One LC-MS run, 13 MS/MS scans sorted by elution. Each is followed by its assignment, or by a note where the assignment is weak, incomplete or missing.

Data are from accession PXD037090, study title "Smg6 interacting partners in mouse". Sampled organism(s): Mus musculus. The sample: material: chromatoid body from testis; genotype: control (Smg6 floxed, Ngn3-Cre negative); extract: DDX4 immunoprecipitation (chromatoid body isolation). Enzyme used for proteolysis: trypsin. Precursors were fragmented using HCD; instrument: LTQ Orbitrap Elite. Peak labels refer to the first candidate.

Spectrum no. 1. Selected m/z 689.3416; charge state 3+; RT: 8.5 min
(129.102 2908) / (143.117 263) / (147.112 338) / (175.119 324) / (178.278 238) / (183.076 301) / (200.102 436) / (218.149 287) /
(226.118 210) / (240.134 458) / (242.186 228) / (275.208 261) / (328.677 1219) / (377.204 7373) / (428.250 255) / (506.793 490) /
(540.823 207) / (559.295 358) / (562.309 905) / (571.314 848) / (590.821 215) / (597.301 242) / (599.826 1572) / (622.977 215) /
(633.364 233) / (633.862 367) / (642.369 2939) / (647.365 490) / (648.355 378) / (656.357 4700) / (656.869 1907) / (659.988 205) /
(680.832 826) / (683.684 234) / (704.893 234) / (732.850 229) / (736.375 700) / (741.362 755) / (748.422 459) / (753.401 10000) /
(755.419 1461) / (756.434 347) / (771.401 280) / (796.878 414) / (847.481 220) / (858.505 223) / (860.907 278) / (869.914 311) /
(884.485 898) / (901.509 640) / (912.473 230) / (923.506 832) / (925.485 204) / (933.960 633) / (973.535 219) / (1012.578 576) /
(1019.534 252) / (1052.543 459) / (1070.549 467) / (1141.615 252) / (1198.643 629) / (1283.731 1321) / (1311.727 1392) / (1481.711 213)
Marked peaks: y1 147.112, y2 275.208, y7 858.505, y8 973.535, y12 1481.711, y12++ 741.362, y14++ 869.914, y15++ 933.960, y15+++ 622.977, b2 200.102, y1-H2O 129.102, y12-NH3++ 732.850, y13-NH3++ 796.878, y14-H2O++ 860.907, b2-NH3 183.076
Proposed sequence: AQKEQPC[Carbamidomethyl]NHDINNELKK
ID confidence: high
Modifications: carbamidomethylation on C7; Calculated mass: 2065.0011 Da; Protein's organism: Mus musculus

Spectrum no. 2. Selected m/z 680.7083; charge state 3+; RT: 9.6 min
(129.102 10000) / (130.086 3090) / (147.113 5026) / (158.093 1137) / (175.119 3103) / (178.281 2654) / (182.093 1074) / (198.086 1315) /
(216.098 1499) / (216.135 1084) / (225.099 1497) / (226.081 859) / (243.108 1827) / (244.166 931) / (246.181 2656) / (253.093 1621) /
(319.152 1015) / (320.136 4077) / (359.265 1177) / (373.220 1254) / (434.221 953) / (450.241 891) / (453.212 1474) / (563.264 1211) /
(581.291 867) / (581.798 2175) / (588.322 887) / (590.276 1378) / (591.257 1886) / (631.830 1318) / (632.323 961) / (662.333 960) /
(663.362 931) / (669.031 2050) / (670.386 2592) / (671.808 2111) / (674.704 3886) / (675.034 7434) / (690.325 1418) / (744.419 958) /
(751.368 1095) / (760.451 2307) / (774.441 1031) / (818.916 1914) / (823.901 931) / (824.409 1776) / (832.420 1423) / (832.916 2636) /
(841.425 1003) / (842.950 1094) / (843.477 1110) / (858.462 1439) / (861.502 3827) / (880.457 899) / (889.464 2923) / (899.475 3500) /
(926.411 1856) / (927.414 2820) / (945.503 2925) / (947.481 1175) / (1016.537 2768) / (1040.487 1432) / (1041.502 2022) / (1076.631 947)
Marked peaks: y1 147.113, y2 246.181, y3 359.265, y8 760.451, y9 861.502, y11 1076.631, b2 243.108, b16++ 841.425, y1-H2O 129.102, y1-NH3 130.086, b2-H2O 225.099, b2-NH3 226.081, b4-H2O 453.212, b5-NH3 591.257, b6-NH3 690.325, b10-NH3++ 581.798, b11-H2O++ 631.830, b11-NH3++ 632.323, b16-H2O++ 832.420, b16-NH3++ 832.916, b17-NH3++ 889.464, precursor-H2O+++ 674.704, precursor-NH3+++ 675.034, int SK 216.135, int DH 253.093
Proposed sequence: QNLDHVKESKTGSSGIIVK
ID confidence: high
Modifications: none; Calculated mass: 2039.1011 Da; Protein's organism: Mus musculus

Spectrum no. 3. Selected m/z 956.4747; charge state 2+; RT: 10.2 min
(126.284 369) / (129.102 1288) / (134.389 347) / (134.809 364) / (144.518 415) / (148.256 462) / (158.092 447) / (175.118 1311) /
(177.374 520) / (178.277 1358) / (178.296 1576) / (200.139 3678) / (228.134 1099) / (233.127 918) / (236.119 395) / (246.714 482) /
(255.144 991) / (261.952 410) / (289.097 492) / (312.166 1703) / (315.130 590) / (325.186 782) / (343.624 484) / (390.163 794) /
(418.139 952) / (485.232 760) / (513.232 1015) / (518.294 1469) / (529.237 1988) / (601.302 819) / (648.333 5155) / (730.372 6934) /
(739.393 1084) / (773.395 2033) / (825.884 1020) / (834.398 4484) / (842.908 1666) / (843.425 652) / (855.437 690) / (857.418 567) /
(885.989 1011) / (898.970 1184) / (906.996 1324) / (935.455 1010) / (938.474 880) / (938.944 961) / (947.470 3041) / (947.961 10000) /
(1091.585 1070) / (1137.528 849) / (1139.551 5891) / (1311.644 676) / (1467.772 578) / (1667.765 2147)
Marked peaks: y1 175.118, y6 601.302, y8 857.418, y11 1139.551, y12++ 648.333, y15++ 842.908, b2 228.134, b3 325.186, b6 773.395, b11 1311.644, y1-NH3 158.092, y2-NH3 255.144, y3-NH3 312.166, y15-NH3 1667.765, y15-NH3++ 834.398, a2 200.139, precursor-H2O++ 947.470, precursor-NH3++ 947.961, int PYE 390.163
Proposed sequence: NLPYERPGQQQSGQGPR
ID confidence: high
Modifications: none; Calculated mass: 1910.9347 Da; Protein's organism: Mus musculus

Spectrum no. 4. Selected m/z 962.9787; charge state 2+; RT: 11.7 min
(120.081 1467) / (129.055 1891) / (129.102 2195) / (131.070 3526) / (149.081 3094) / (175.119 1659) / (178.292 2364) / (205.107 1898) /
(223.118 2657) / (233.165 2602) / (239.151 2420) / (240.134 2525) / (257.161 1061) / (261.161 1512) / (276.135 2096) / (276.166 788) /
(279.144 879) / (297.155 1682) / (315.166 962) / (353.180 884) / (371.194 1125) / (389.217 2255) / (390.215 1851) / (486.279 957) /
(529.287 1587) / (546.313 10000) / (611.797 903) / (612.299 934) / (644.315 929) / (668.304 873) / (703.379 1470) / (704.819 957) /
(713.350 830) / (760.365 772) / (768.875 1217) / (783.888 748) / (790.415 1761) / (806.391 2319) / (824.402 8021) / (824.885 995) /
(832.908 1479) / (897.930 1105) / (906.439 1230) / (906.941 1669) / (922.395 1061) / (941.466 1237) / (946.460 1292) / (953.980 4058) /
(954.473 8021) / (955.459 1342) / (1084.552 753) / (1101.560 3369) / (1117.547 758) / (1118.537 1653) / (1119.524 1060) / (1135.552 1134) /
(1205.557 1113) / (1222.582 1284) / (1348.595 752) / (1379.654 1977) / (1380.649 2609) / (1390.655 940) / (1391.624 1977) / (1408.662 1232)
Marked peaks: y1 175.119, y2 276.166, y5 546.313, y7 824.402, y10 1135.552, y11 1222.582, y11++ 611.797, y13 1408.662, y13++ 704.819, y14++ 768.875, y15++ 832.908, y16++ 906.439, b2 261.161, b3 389.217, b6 703.379, b7 790.415, b10 1101.560, b12 1379.654, y5-NH3 529.287, y6-NH3 644.315, y7-H2O 806.391, y8-NH3 922.395, y10-H2O 1117.547, y10-NH3 1118.537, y11-NH3 1205.557, y13-H2O 1390.655, y13-NH3 1391.624, y14-NH3++ 760.365, y16-NH3++ 897.930, a2 233.165, precursor-H2O++ 953.980, precursor-NH3++ 954.473, int QK 257.161, int FQ 276.135, int KGE-H2O 297.155, int KGE 315.166, immonium F 120.081, y11++ iso1 612.299, y16++ iso1 906.941, b12 iso1 1380.649
Proposed sequence: IFQKGESPVDYDGGRTR
ID confidence: very high
Modifications: none; Calculated mass: 1923.9439 Da; Protein's organism: Mus musculus

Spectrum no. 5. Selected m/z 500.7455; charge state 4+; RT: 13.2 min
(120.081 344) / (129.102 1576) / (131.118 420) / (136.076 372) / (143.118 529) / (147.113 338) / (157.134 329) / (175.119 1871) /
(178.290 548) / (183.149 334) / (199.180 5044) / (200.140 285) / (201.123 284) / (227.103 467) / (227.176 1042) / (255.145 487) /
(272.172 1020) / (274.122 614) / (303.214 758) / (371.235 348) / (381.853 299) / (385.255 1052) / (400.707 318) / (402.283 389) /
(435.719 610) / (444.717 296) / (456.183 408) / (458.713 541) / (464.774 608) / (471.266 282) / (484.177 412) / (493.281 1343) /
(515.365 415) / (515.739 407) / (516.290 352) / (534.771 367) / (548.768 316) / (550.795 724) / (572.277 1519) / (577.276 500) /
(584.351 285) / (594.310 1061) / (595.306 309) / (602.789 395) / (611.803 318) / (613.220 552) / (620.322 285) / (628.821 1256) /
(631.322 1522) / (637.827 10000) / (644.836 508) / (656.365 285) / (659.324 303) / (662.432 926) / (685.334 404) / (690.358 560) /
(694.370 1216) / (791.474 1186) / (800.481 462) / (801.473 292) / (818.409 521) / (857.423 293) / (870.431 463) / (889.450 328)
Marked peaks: y1 175.119, y2 272.172, y3 385.255, y5 631.322, y7 857.423, b2 274.122, b7++ 458.713, b9++ 572.277, b9+++ 381.853, y2-NH3 255.145, y10-NH3++ 602.789, b10-H2O++ 611.803
Proposed sequence: IC[Carbamidomethyl]PDRHHINPEMDIPR
ID confidence: high
Modifications: carbamidomethylation on C2; Calculated mass: 1998.9516 Da; Protein's organism: Mus musculus
Likely also present: LISSDGHEFIVKR, charge 3, m/z 500.94; its peaks: b2 227.176, y2 303.214, y3 402.283, y4 515.365, y5 662.432, y6 791.474

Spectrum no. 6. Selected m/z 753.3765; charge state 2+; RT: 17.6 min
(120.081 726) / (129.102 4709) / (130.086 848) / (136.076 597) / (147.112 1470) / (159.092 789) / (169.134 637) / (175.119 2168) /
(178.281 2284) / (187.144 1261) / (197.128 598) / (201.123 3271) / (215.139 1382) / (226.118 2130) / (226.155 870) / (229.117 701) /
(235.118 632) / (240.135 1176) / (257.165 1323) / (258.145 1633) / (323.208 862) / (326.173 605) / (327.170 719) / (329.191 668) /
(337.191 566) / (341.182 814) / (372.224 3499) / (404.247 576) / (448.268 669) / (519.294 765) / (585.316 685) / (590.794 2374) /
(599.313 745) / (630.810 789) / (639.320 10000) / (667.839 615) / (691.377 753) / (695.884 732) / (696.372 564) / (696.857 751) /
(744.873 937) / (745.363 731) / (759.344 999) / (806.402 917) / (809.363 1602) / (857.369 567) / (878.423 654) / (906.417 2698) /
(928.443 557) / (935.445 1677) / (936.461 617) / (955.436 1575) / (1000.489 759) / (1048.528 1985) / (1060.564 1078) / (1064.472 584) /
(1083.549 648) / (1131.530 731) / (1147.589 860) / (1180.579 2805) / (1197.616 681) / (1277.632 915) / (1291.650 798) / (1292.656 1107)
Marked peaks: y1 147.112, y3 372.224, y4 519.294, y7 955.436, y9 1180.579, y9++ 590.794, y10 1277.632, y10++ 639.320, b2 229.117, b3 326.173, y1-H2O 129.102, y1-NH3 130.086, y2-NH3 258.145, y10-NH3++ 630.810, b6-NH3++ 341.182, a2 201.123, int PQ 226.118, int PK 226.155, int PPK 323.208, int PPKFC[Carbamidomethyl]E 759.344, int PKFC[Carbamidomethyl]EF 809.363, immonium F 120.081
Proposed sequence: DLPPKFC[Carbamidomethyl]EFPQK
ID confidence: very high
Modifications: carbamidomethylation on C7; Calculated mass: 1504.7384 Da; Protein's organism: Mus musculus

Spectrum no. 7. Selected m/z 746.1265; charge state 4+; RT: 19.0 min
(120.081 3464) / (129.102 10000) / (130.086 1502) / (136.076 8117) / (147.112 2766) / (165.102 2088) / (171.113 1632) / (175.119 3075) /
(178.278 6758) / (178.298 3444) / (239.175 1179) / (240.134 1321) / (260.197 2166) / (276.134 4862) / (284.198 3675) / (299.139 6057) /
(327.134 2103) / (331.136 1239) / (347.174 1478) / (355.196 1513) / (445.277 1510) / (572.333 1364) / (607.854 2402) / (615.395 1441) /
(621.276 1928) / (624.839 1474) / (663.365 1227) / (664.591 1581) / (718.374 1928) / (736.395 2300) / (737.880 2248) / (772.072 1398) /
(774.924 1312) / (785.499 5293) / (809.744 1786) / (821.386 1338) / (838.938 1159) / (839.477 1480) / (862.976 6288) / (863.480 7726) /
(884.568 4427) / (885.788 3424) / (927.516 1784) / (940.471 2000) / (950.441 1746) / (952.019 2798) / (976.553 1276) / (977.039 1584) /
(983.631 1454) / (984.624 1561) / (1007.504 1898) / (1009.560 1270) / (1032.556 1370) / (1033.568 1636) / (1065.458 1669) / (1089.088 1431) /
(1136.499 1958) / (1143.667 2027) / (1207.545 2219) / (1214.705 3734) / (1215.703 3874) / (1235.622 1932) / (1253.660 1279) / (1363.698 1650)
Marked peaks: y1 147.112, y2 260.197, y4 445.277, y13++ 718.374, y14++ 774.924, y17++ 952.019, y21+++ 809.744, y23+++ 885.788, y23++++ 664.591, b2 327.134, y1-H2O 129.102, y1-NH3 130.086, a2 299.139, int PEK 355.196, immonium Y 136.076
Proposed sequence: YYEVNHC[Carbamidomethyl]LPEKIVVYRDGVSDGQLK
ID confidence: high
Modifications: carbamidomethylation on C7; Calculated mass: 2980.4753 Da; Protein's organism: Mus musculus
Likely also present: FQAC[Carbamidomethyl]VVGLKLQAR, charge 2, m/z 745.42; its peaks: y1 175.119, b2 276.134, b3 347.174, y5 615.395, y7 785.499, y8 884.568, y9 983.631, y10 1143.667, y11 1214.705

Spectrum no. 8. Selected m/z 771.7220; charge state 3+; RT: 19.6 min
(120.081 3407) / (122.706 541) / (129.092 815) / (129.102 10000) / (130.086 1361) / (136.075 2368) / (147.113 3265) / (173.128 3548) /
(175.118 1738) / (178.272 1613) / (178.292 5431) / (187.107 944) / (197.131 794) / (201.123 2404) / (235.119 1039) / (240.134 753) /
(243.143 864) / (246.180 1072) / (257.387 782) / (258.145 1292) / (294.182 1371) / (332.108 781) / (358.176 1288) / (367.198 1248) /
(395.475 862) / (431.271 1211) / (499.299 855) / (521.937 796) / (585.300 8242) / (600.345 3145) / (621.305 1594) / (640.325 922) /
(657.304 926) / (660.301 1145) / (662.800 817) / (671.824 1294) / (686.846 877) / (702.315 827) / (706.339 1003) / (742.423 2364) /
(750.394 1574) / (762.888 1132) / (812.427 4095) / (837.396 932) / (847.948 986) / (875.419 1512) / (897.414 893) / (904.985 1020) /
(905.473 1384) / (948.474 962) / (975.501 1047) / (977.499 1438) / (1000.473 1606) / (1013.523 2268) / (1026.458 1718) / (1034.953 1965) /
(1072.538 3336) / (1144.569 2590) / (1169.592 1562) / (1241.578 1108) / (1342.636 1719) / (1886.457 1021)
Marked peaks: y1 175.118, y4 499.299, y5 600.345, y7 812.427, y9 1072.538, y10 1169.592, y10++ 585.300, b11 1013.523, b12 1144.569, int PPY 358.176, immonium Y 136.075
Proposed sequence: GSALGVKADVDMPPYPDTPVQR
ID confidence: moderate
Lower-ranked matches: GSLAGVKADVDMPPYPDTPVQR - very low

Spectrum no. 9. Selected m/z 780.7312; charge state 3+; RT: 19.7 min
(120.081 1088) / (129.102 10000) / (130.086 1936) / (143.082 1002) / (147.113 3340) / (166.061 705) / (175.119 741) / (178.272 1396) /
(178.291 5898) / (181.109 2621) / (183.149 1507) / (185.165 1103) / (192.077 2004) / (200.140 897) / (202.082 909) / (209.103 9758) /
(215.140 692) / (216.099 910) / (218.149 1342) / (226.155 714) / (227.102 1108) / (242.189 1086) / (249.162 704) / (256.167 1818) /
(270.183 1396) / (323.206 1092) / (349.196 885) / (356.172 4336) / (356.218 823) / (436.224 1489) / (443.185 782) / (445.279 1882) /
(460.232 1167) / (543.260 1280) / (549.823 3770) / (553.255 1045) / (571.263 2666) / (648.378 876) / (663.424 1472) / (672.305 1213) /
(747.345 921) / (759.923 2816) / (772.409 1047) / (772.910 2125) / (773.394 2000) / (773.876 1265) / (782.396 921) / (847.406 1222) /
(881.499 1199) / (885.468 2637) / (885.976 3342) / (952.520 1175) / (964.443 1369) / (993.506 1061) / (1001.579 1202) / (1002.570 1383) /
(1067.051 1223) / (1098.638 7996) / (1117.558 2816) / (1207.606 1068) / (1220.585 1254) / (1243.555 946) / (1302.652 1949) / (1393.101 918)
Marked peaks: y1 147.113, y2 218.149, y3 349.196, y4 436.224, y6 648.378, y9 1001.579, y10 1098.638, y10++ 549.823, y16++ 885.468, b2 209.103, b3 356.172, b5 571.263, y1-H2O 129.102, y1-NH3 130.086, y2-H2O 200.140, b5-H2O 553.255, b14-H2O++ 773.876, a2 181.109, int PPK 323.206, int PISNM 543.260, int PPKQVL 663.424, int PISNME 672.305, immonium F 120.081, y16++ iso1 885.976
Proposed sequence: AHFSQPISNMEPPKQVLSMAK
ID confidence: very high
Modifications: none; Calculated mass: 2339.1766 Da; Protein's organism: Mus musculus

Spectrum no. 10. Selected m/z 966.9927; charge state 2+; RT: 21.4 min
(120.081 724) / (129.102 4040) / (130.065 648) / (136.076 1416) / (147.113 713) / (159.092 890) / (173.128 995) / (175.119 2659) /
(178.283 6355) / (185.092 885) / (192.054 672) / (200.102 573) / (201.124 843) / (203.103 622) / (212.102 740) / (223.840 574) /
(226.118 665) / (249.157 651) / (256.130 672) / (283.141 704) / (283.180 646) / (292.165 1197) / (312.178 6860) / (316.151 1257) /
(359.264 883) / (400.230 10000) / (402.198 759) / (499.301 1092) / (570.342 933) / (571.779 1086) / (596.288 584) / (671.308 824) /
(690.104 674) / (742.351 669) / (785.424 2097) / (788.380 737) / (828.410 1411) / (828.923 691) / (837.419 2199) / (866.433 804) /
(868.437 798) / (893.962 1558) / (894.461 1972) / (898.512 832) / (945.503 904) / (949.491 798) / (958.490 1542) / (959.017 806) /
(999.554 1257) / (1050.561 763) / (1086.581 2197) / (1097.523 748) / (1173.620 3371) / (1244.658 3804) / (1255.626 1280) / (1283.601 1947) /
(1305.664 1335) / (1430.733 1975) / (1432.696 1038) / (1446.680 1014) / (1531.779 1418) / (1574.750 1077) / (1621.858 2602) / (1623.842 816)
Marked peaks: y1 175.119, y3 400.230, y4 499.301, y5 570.342, y7 785.424, y8 898.512, y9 999.554, y10 1086.581, y11 1173.620, y12 1244.658, y13 1430.733, y14 1531.779, b2 203.103, b4 402.198, b2-H2O 185.092, b3-H2O 256.130, b6-H2O 671.308, b7-H2O 742.351, precursor-NH3++ 958.490, immonium W 159.092
Proposed sequence: TTAQTWASSTLSQAVPQR
ID confidence: very high
Modifications: none; Calculated mass: 1931.9701 Da; Protein's organism: Mus musculus

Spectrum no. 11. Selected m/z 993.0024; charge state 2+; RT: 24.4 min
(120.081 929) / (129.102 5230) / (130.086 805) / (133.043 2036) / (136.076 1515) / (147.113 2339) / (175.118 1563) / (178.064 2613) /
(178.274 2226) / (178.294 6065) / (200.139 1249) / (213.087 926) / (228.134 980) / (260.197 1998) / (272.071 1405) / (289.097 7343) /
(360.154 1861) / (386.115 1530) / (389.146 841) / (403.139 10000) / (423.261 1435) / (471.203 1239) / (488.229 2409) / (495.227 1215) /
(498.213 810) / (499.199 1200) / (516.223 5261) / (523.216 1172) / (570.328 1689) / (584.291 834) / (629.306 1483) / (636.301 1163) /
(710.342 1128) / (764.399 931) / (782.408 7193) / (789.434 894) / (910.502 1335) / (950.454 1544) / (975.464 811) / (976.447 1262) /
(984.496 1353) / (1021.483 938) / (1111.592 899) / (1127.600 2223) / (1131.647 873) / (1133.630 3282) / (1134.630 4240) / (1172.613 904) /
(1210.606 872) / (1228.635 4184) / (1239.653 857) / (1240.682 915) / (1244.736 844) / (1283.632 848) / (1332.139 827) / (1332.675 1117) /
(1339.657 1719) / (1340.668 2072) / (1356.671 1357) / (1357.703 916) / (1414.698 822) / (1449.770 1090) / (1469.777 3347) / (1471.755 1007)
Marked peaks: y1 147.113, y2 260.197, y3 423.261, y4 570.328, y6 782.408, y7 910.502, y10 1228.635, y12 1469.777, b2 289.097, b3 403.139, b4 516.223, b5 629.306, y1-H2O 129.102, y1-NH3 130.086, y6-H2O 764.399, y11-NH3 1339.657, b2-NH3 272.071, b3-NH3 386.115, b4-H2O 498.213, b4-NH3 499.199, a1 133.043, a4 488.229, precursor-NH3++ 984.496, int NI-CO 200.139, int PD 213.087, int NI 228.134, int PDF 360.154, int PDFY 523.216, int PDFYL 636.301, immonium F 120.081, immonium Y 136.076, y11-NH3 iso1 1340.668
Proposed sequence: C[Carbamidomethyl]QNILQGNFKPDFYLK
ID confidence: very high
Modifications: carbamidomethylation on C1; Calculated mass: 1983.9877 Da; Protein's organism: Mus musculus

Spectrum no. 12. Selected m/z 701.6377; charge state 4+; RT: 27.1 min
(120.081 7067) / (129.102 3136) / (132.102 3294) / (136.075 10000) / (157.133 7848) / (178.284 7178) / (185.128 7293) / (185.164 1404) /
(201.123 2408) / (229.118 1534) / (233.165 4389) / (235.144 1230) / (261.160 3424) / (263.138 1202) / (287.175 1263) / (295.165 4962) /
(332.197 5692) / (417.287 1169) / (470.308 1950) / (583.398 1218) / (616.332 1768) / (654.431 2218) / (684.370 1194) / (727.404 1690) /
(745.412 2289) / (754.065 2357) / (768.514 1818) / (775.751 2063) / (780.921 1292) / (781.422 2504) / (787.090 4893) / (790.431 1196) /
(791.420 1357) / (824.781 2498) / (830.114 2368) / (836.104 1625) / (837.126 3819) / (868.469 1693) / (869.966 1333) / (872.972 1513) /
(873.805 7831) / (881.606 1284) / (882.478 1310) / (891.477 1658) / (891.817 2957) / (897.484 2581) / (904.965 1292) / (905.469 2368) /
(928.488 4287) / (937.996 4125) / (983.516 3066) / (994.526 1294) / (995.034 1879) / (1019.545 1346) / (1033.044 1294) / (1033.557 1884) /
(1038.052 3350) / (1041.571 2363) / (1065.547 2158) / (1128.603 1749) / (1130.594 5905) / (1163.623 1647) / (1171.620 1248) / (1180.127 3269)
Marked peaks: y1 132.102, y2 295.165, y7 928.488, y8 1041.571, y9 1128.603, y13++ 791.420, y15++ 937.996, y17++ 1038.052, y19++ 1130.594, y19+++ 754.065, y20++ 1180.127, y20+++ 787.090, y21+++ 824.781, y22+++ 873.805, y23+++ 897.484, b2 185.128, b3 332.197, b22+++ 837.126, b23+++ 891.477, y20-NH3++ 1171.620, b16-H2O++ 872.972, a2 157.133, int SI 201.123, int FL-CO 233.165, int FL 261.160, immonium F 120.081, immonium Y 136.075, b23+++ iso1 891.817
Proposed sequence: LAFLVGQSIHREPNLSLSNRLYYL
ID confidence: very high
Modifications: none; Calculated mass: 2802.5181 Da; Protein's organism: Mus musculus

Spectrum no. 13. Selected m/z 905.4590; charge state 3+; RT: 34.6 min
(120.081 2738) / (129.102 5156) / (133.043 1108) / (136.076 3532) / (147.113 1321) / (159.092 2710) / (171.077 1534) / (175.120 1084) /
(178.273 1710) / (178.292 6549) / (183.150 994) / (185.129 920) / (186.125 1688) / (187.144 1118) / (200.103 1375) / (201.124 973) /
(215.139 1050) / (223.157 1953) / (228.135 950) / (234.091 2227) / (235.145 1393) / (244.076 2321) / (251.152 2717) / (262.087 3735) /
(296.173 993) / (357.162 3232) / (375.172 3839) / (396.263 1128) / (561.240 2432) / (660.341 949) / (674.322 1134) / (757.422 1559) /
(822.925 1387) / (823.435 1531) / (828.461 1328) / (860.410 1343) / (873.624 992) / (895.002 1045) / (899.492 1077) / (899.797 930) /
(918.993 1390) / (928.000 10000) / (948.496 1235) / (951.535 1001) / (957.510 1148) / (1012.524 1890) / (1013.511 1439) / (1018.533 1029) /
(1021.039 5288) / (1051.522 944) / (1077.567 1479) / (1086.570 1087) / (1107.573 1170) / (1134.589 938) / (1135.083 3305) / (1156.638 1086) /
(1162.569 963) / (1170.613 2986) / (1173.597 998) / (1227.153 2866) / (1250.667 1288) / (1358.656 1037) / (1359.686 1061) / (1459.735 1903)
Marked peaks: y1 147.113, y6 757.422, y7 828.461, y8 957.510, y11 1358.656, y12 1459.735, y14++ 822.925, y16++ 928.000, y17++ 1021.039, y18++ 1077.567, y19++ 1135.083, y20++ 1170.613, y21++ 1227.153, b2 262.087, b3 375.172, b5 561.240, b6 674.322, b7 860.410, y1-H2O 129.102, y16-H2O++ 918.993, y17-NH3++ 1012.524, b2-H2O 244.076, b3-H2O 357.162, a1 133.043, a2 234.091, precursor-NH3+++ 899.797, int LA 185.129, int GK 186.125, int TL-CO 187.144, int TL 215.139, int PLGK 396.263, immonium F 120.081, immonium W 159.092
Proposed sequence: C[Carbamidomethyl]TLADIWPLGKTWSQEATSFFKK
ID confidence: very high
Modifications: carbamidomethylation on C1; Calculated mass: 2713.3574 Da; Protein's organism: Mus musculus